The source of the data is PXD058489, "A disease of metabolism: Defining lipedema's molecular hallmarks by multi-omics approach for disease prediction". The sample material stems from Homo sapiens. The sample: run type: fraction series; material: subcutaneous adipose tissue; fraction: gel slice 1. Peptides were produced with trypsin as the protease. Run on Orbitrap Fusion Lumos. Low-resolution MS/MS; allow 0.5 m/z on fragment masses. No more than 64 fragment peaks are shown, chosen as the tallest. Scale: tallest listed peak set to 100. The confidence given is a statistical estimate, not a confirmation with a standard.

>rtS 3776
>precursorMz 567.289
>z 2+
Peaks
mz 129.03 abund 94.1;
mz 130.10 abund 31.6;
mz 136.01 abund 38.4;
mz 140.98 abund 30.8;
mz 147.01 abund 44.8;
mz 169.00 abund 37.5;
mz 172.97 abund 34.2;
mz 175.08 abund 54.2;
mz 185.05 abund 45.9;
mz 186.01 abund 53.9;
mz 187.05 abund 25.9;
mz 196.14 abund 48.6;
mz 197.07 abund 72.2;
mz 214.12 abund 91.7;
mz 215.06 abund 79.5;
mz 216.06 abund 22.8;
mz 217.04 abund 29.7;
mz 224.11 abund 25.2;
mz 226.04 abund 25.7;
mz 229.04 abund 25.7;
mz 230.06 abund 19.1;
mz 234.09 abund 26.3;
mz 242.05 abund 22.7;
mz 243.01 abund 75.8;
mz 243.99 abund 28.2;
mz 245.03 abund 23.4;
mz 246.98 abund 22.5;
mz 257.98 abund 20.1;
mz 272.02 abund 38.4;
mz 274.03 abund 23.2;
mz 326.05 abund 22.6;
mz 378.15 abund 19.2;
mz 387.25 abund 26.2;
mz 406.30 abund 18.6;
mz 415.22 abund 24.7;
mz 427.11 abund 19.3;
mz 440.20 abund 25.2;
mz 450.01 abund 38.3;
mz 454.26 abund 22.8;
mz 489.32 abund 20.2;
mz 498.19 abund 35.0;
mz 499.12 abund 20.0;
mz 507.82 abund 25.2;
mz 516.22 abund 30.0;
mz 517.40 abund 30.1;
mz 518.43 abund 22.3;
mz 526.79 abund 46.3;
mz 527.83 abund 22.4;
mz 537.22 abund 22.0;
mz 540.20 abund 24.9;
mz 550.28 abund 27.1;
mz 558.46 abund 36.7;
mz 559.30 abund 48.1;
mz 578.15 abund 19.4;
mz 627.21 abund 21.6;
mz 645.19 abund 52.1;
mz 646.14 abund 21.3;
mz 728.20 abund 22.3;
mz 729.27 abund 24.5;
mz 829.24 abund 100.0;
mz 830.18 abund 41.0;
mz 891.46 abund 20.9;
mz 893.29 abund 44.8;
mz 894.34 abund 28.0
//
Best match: IELDSSSPASK
Posterior probability: 0.99
Mods: none
Theoretical neutral mass: 1132.5612 Da
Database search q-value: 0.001
From protein: Cyclin-dependent kinase 2-interacting protein (CINP, Q9BW66)
Residues: 64-74
Organism: Homo sapiens
Observed mass: 1132.563 Da
Residues the ladder does not order: I1-E2, L3-S6, S7-P8
Interpreted peaks: 129.03 y1-H2O; 147.01 y1; 217.04 y2-NH3; 234.09 y2; 243.01 b2; 540.20 b5-H2O; 558.46 precursor-H2O++; 627.21 b6-H2O; 645.19 b6; 646.14 b6 13C; 829.24 b8; 830.18 b8 13C; 891.46 y9